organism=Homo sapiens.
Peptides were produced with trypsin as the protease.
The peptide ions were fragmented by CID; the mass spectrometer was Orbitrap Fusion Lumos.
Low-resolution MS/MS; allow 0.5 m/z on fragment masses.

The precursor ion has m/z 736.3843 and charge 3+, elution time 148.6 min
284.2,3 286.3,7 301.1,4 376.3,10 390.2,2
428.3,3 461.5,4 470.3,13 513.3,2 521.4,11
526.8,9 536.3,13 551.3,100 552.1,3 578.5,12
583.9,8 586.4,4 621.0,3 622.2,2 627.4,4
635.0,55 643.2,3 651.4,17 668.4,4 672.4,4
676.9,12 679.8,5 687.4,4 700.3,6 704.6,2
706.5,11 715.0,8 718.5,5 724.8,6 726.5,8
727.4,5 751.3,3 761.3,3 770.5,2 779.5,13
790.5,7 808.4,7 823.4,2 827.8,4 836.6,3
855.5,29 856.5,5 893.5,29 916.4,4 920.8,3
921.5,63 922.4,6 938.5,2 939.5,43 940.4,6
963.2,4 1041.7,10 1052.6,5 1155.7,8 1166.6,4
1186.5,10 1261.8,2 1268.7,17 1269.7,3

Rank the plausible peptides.
1. (tmt)-ALVNVEWNIC(cam)QDC(cam)K(tmt)	almost certain, 99%

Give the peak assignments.
y(1) 376.3, y(4)^2+ 390.2, y(5)^2+ 470.3, b(3) 513.3, b(7)^2+ 521.4, y(6)^2+ 526.8, y(2) 536.3, b(8)^2+ 578.5, y(7)^2+ 583.9, b(4) 627.4, b(9)^2+ 635.0, y(3) 651.4, y(8)^2+ 676.9, b(10)^2+ 715.0, b(5) 726.5, y(4) 779.5, b(12)^2+ 836.6, b(6) 855.5, b(6) 13C 856.5, y(5)-H2O 921.5, y(5) 939.5, y(5) 13C 940.4, b(7) 1041.7, y(6) 1052.6, b(8) 1155.7, y(7) 1166.6, b(9) 1268.7, b(9) 13C 1269.7

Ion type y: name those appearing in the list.
y1, y2, y3, y4, y5, y6, y7 and y8.

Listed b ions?
b3, b4, b5, b6, b7, b8, b9, b10 and b12.

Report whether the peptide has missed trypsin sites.
Missed sites: 0.